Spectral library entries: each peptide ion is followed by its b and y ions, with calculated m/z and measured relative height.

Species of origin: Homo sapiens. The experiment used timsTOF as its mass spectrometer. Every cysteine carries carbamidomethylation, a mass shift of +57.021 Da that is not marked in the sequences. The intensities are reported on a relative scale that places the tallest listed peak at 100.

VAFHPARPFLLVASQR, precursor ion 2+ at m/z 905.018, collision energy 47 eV
390.210 = 51% (y_3)
455.240 = 100% (b_4)
552.293 = 67% (b_5)
673.399 = 12% (y_6)
779.431 = 42% (b_7)
933.552 = 48% (y_8)
1030.604 = 62% (y_9)
1249.720 = 27% (b_11)

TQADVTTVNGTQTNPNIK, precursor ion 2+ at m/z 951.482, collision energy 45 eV
301.151 = 57% (b_3)
374.240 = 52% (y_3)
416.178 = 37% (b_4)
515.246 = 100% (b_5)
616.294 = 48% (b_6)
686.383 = 74% (y_6)
717.341 = 21% (b_7)
816.410 = 45% (b_8)
915.489 = 43% (y_8)
972.511 = 29% (y_9)
1088.522 = 69% (b_11)

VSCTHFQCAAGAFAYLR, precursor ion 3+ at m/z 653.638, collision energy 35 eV
335.190 = 99% (y_5++)
399.219 = 5% (y_7++)
451.266 = 36% (y_3)
522.303 = 40% (y_4)
546.224 = 46% (b_9++)
585.245 = 54% (b_5)
669.372 = 67% (y_5)
719.306 = 30% (b_13++)
732.313 = 41% (b_6)
740.409 = 56% (y_6)
797.430 = 74% (y_7)
860.372 = 19% (b_7)
868.468 = 40% (y_8)
886.903 = 43% (y_15++)
930.419 = 100% (y_16++)
939.505 = 40% (y_9)
1020.403 = 31% (b_8)
1099.535 = 14% (y_10)
1219.498 = 7% (b_11)
1227.594 = 6% (y_11)

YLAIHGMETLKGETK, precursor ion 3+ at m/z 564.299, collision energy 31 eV
348.192 = 13% (b_3)
434.225 = 22% (y_4)
458.223 = 45% (b_8++)
461.276 = 29% (b_4)
562.320 = 18% (y_5)
565.289 = 40% (b_10++)
598.335 = 3% (b_5)
615.811 = 100% (y_11++)
655.356 = 9% (b_6)
675.404 = 18% (y_6)
707.872 = 36% (y_13++)
722.369 = 9% (b_13++)
764.414 = 22% (y_14++)
786.397 = 30% (b_7)
905.494 = 14% (y_8)
1016.487 = 7% (b_9)
1093.556 = 12% (y_10)

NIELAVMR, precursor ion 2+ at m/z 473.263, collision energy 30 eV
306.159 = 14% (y_2)
357.177 = 22% (b_3)
405.228 = 39% (y_3)
476.265 = 36% (y_4)
589.349 = 88% (y_5)
718.392 = 100% (y_6)
831.476 = 16% (y_7)

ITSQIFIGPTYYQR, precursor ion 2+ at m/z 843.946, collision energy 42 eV
302.171 = 15% (b_3)
430.230 = 24% (b_4)
466.241 = 16% (y_3)
543.314 = 12% (b_5)
629.304 = 28% (y_4)
690.382 = 15% (b_6)
803.466 = 9% (b_7)
827.405 = 24% (y_6)
860.488 = 19% (b_8)
884.426 = 100% (y_7)
997.510 = 4% (y_8)
1058.588 = 3% (b_10)
1144.579 = 44% (y_9)
1257.663 = 17% (y_10)
1385.721 = 3% (y_11)

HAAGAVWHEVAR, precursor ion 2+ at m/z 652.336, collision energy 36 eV
337.162 = 57% (b_4)
408.199 = 100% (b_5)
507.267 = 34% (b_6)
611.326 = 54% (y_5)
693.347 = 24% (b_7)
797.405 = 41% (y_6)
830.406 = 60% (b_8)
896.474 = 68% (y_7)
959.448 = 35% (b_9)
967.511 = 25% (y_8)
1024.532 = 30% (y_9)
1095.569 = 47% (y_10)
1129.554 = 35% (b_11)
1166.607 = 33% (y_11)

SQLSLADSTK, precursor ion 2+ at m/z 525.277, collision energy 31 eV
329.182 = 61% (b_3)
335.193 = 50% (y_3)
450.219 = 55% (y_4)
521.257 = 40% (y_5)
634.341 = 34% (y_6)
721.373 = 100% (y_7)
834.457 = 33% (y_8)
903.442 = 45% (b_9)

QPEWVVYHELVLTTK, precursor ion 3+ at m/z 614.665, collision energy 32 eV
601.843 = 70% (y_10++)
641.317 = 97% (b_10++)
651.377 = 100% (y_11++)
674.445 = 72% (y_6)
739.377 = 85% (b_6)
744.417 = 9% (y_12++)
803.487 = 48% (y_7)

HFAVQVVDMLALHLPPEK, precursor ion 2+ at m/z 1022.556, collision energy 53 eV
285.135 = 100% (b_2)
356.172 = 64% (b_3)
470.261 = 95% (y_4)
583.299 = 97% (b_5)
781.436 = 50% (b_7)
904.525 = 98% (y_8)
1017.609 = 22% (y_9)
1589.872 = 17% (y_14)

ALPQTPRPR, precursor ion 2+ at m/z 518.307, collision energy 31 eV
525.326 = 61% (y_4)
626.373 = 44% (y_5)
754.432 = 50% (y_6)
851.485 = 100% (y_7)
861.494 = 36% (b_8)
964.569 = 22% (y_8)

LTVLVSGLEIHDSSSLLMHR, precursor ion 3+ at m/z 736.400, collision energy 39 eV
312.178 = 58% (y_2)
314.207 = 79% (b_3)
427.292 = 65% (b_4)
443.218 = 75% (y_3)
556.302 = 59% (y_4)
581.845 = 55% (b_11++)
591.788 = 84% (y_10++)
613.392 = 53% (b_6)
712.851 = 24% (y_12++)
756.419 = 58% (y_6)
797.904 = 100% (y_14++)
826.449 = 46% (b_16++)
841.420 = 69% (y_15++)
882.991 = 29% (b_17++)
890.954 = 85% (y_16++)
930.483 = 24% (y_8)
947.496 = 54% (y_17++)
948.511 = 71% (b_18++)
1182.568 = 22% (y_10)
1295.652 = 47% (y_11)